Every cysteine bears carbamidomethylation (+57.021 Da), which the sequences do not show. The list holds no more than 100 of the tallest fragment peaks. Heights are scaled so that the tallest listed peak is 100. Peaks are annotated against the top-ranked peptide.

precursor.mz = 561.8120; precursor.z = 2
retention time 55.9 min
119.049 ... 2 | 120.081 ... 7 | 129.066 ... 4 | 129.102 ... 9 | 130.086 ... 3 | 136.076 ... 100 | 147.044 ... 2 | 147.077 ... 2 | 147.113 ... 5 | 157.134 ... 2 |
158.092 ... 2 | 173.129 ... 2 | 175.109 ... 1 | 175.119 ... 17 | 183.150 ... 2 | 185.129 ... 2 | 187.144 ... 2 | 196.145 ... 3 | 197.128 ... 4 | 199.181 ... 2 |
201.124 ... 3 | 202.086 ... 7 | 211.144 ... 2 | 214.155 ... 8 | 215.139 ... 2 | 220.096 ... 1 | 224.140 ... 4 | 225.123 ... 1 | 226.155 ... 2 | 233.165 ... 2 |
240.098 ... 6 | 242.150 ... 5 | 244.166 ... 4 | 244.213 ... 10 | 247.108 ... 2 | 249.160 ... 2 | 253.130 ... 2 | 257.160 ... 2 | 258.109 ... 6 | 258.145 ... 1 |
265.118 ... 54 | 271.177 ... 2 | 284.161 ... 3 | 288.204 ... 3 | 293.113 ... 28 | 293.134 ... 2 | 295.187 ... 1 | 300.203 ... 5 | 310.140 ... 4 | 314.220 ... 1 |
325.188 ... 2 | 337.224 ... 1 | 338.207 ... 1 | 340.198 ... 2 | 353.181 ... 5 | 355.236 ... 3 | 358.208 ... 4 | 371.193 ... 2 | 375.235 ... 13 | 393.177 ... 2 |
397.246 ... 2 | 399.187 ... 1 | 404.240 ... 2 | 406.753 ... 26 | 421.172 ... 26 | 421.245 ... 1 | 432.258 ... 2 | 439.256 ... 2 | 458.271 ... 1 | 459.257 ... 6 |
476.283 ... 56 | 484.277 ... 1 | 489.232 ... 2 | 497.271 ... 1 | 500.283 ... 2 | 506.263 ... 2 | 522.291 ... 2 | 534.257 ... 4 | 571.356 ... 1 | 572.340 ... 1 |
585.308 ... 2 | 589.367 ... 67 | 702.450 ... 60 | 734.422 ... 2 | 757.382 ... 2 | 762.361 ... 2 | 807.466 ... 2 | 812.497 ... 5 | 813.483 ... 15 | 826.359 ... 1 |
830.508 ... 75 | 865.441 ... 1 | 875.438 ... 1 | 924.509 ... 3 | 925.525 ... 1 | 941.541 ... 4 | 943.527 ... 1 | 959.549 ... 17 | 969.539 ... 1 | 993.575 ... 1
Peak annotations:
m/z 136.076: imm. Y
m/z 158.092: y1-NH3+
m/z 173.129: int. SI-CO
m/z 175.119: y1+
m/z 187.144: int. IT-CO
m/z 197.128: int. IT-H2O
m/z 201.124: int. SI
m/z 214.155: int. QL-CO
m/z 215.139: int. IT
m/z 240.098: int. EQ-H2O
m/z 242.150: int. QL
m/z 258.109: int. EQ
m/z 265.118: a2+
m/z 271.177: y2-NH3+
m/z 288.204: y2+
m/z 293.113: b2+
m/z 295.187: y5++
m/z 353.181: int. EQL-H2O
m/z 355.236: int. QLI
m/z 358.208: y3-NH3+
m/z 371.193: int. EQL
m/z 375.235: y3+
m/z 393.177: a3+
m/z 406.753: y7-H2O++
m/z 421.172: b3+
m/z 458.271: y4-H2O+
m/z 459.257: y4-NH3+
m/z 476.283: y4+
m/z 484.277: int. EQLI
m/z 506.263: a4+
m/z 534.257: b4+
m/z 571.356: y5-H2O+
m/z 572.340: y5-NH3+
m/z 589.367: y5+
m/z 702.450: y6+
m/z 812.497: y7-H2O+
m/z 813.483: y7-NH3+
m/z 830.508: y7+
m/z 941.541: y8-H2O+
m/z 959.549: y8+
Candidates, best first:
- YEQLITSIR	0.99
Modified residues: none; Molecular formula: C50H83N13O16; Calculated mass: 1121.6081 Da; Mass error: +1.2 ppm; Intensity explained: 81%; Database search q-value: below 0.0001; Source protein: Cleavage and polyadenylation specificity factor subunit, putative (EHI_106110, C4M386); Location: 27-35; Organism: Entamoeba histolytica; Order taken from the database: none

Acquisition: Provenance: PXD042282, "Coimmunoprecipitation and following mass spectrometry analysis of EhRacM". Species of origin: Entamoeba histolytica HM-1:IMSS. Sample details: strain: HM-1:IMSS; material: trophozoites; genotype: HA-EhRacM overexpression; treatment: DSP crosslinking; medium: BIS medium; extract: anti-HA co-immunoprecipitation eluate. Digested with trypsin. The mass spectrometer used for acquisition was Orbitrap Fusion Lumos.